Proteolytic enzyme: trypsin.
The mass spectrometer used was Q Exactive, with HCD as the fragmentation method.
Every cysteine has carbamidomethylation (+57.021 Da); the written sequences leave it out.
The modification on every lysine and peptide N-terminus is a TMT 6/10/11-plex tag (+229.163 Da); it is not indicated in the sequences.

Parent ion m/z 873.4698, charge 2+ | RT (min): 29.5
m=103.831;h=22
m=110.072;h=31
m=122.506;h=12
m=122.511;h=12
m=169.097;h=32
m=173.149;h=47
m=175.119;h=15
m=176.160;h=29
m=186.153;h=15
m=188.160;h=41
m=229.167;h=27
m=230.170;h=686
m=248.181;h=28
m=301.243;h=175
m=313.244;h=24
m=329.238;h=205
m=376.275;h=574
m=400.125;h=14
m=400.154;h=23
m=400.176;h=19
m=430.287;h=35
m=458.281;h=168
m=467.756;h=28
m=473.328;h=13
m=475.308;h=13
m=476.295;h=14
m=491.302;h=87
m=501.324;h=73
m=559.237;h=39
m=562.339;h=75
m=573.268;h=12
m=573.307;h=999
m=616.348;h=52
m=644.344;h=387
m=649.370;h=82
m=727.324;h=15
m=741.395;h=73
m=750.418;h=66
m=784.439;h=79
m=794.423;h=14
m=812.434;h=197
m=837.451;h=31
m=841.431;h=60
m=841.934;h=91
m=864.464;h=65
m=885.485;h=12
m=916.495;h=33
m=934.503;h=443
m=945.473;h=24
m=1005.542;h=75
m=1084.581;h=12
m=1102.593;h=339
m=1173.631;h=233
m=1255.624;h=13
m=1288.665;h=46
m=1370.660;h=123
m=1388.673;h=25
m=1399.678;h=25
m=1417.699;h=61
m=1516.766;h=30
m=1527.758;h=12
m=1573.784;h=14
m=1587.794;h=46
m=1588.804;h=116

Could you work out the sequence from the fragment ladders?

Precursor m/z = 873.4698, charge = 2+, neutral mass = 1744.925 Da.

We read the y series from the C-terminus, starting from water plus a proton (19.018):
y1 376.275: +357.257 = K(+229.16)
y2 491.302: +115.027 = D
y3 562.339: +71.037 = A
y4 649.370: +87.031 = S
y5 750.418: +101.048 = T
y6 837.451: +87.033 = S
y7 934.503: +97.052 = P
y8 1005.542: +71.039 = A
y9 1102.593: +97.051 = P
y10 1173.631: +71.038 = A
y11 1288.665: +115.034 = D
y12 1417.699: +129.034 = E
MH+ exceeds the last y ion by 328.23, corresponding to V with the terminal +229.16

b ions, from the N-terminus, starting at a proton (1.007):
b1 329.238: +328.231 = V with the terminal +229.16
b2 458.281: +129.043 = E
b3 573.307: +115.026 = D
b4 644.344: +71.037 = A
b5 741.395: +97.051 = P
b6 812.434: +71.039 = A
b 1255.624: +443.190 = a stretch that the mass alone does not identify
b 1370.660: +115.036 = D
The last b ion falls 357.26 short of MH+ minus water, which corresponds to K(+229.16)

The matching sequence is VEDAPAPSTSADK, which has a calculated mass of 1744.925 Da.

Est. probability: 0.99
What each peak is:
169.097 → internal AP
230.170 → whole tag
301.243 → a_1
329.238 → b_1
376.275 → y_1
430.287 → a_2
458.281 → b_2
467.756 → y_7²⁺
491.302 → y_2
559.237 → internal PSTSAD
562.339 → y_3
573.307 → b_3
616.348 → a_4
644.344 → b_4
649.370 → y_4
741.395 → b_5
750.418 → y_5
784.439 → a_6
794.423 → b_6-H2O
812.434 → b_6
837.451 → y_6
864.464 → p-H2O²⁺
916.495 → y_7-H2O
934.503 → y_7
1005.542 → y_8
1084.581 → y_9-H2O
1102.593 → y_9
1173.631 → y_10
1255.624 → b_11
1288.665 → y_11
1370.660 → b_12
1399.678 → y_12-H2O
1417.699 → y_12